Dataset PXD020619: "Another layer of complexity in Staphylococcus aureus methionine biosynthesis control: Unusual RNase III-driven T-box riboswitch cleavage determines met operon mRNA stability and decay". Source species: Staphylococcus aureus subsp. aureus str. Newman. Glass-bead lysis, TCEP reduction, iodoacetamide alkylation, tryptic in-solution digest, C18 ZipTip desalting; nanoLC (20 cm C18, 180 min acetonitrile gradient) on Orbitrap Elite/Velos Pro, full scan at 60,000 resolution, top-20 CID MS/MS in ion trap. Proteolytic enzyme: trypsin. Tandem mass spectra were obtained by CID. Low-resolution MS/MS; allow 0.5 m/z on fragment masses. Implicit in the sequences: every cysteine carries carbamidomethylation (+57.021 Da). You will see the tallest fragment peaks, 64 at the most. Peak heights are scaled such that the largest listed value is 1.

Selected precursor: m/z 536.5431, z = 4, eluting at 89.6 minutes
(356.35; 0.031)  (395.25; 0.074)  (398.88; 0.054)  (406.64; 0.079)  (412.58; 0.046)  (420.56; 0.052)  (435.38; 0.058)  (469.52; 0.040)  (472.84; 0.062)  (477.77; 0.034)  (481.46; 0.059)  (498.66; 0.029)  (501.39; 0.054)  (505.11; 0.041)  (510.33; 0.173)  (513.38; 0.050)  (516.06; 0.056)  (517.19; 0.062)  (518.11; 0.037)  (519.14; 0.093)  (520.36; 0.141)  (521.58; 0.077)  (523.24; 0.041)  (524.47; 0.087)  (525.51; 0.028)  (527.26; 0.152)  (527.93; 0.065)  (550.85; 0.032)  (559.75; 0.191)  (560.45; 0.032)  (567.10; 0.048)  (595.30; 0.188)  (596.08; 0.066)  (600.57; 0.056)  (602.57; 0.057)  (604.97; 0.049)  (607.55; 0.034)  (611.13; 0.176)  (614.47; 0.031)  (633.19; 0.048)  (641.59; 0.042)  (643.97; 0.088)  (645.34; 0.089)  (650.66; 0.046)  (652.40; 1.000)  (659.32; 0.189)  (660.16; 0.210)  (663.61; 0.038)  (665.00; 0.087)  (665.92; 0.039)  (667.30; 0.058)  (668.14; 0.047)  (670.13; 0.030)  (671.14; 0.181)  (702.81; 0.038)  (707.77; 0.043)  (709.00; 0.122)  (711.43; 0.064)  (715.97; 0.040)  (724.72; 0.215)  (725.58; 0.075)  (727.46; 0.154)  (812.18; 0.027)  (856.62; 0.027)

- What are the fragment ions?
  m/z 510.33: y9 2+
m/z 559.75: y10 2+ +V
m/z 595.30: y11 2+ +A
m/z 652.40: y12 2+ +N
m/z 709.00: y13 2+ +I

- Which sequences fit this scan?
  M[Oxidation]NK[Label:13C(6)15N(2)]TDLINAVAEQADLTK[Label:13C(6)15N(2)]K[Label:13C(6)15N(2)]
How sure: near certain